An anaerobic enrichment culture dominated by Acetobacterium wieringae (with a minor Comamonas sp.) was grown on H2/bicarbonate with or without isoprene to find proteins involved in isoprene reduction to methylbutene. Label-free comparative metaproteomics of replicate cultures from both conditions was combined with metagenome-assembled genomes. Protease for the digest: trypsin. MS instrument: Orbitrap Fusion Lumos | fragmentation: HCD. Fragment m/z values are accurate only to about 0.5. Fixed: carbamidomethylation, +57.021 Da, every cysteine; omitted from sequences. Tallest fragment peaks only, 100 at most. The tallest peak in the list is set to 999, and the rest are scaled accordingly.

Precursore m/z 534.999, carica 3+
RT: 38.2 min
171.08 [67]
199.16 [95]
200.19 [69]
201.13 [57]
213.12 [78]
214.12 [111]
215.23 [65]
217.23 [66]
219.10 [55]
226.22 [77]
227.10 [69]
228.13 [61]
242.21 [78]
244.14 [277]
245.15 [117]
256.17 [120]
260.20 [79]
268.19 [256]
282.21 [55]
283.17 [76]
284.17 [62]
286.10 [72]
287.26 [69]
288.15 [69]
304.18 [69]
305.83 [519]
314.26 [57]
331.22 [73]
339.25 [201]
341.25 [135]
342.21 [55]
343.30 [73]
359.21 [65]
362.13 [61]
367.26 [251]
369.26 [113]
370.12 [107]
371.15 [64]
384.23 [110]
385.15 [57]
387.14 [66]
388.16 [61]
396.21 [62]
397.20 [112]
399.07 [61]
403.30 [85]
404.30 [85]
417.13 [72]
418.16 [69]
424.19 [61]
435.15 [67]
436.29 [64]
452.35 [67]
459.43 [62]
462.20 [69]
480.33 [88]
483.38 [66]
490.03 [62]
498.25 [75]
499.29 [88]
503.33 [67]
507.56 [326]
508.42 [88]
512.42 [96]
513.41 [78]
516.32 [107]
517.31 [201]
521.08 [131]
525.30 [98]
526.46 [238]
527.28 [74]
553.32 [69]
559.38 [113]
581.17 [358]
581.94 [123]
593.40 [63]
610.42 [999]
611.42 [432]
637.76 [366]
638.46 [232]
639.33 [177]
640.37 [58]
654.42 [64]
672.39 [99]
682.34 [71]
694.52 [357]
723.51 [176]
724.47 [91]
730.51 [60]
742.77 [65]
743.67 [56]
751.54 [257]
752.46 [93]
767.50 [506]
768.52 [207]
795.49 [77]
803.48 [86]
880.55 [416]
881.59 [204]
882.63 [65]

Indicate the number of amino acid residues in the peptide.
15 residues long.

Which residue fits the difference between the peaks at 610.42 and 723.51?
The difference is 113.09, which corresponds to leucine or isoleucine (L/I), residue mass 113.08.

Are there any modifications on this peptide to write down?
No reportable modification.

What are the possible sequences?
IKPDAIEILPGLVPK - 99%

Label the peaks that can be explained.
214.12  a2
226.22  y2-H2O
242.21  b2
244.14  y2
305.83  y6++
339.25  b3
343.30  y3
384.23  b7++
483.38  y9++
525.30  b5
593.40  y6-NH3
610.42  y6
611.42  y6 iso1
638.46  b6
723.51  y7
724.47  y7 iso1
767.50  b7
768.52  b7 iso1
880.55  b8
881.59  b8 iso1

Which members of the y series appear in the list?
y2, y3, y6, y7 and y9.

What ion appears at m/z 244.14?
You are looking at y2 at m/z 244.14, which corresponds to the last 2 residues (PK), charge 1+.